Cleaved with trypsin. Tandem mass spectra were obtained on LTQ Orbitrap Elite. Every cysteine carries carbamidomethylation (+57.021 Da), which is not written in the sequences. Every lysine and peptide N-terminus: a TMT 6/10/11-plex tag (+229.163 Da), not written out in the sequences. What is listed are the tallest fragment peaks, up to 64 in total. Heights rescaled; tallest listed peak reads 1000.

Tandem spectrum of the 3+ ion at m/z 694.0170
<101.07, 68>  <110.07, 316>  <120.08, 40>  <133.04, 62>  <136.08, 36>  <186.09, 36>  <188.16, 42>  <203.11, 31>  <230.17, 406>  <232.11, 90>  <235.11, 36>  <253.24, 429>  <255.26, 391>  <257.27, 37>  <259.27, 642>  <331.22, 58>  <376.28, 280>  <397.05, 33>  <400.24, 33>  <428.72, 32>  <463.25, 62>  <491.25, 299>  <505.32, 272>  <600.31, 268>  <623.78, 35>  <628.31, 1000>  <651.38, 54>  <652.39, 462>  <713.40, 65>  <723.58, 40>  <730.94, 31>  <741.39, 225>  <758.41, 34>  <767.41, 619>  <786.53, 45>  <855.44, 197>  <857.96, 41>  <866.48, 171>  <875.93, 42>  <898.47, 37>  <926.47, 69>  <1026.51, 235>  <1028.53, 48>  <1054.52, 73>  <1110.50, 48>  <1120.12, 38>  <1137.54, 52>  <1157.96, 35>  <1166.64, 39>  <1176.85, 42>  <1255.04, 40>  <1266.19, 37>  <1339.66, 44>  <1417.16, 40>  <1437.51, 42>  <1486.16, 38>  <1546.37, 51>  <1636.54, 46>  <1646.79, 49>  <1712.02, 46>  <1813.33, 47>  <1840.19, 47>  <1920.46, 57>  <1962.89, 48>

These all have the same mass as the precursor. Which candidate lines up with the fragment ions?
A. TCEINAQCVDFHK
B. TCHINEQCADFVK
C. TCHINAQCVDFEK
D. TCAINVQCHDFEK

Answer: C
Matches among the b and y ions: 3 for A, 7 for B, 14 for C and 6 for D.

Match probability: 0.99
Ions assigned:
628.31 b3
767.41 y4
652.39 y3
230.17 intact tag
110.07 immonium H
491.25 b2
376.28 y1
505.32 y2
600.31 a3
1026.51 y6
741.39 b4
855.44 b5
866.48 y5
1054.52 b7
926.47 b6
101.07 immonium Q
713.40 a4
463.25 a2
133.04 immonium C(cam)
331.22 b1
1137.54 y7-NH3
1339.66 y9
120.08 immonium F
898.47 a6
186.09 internal NA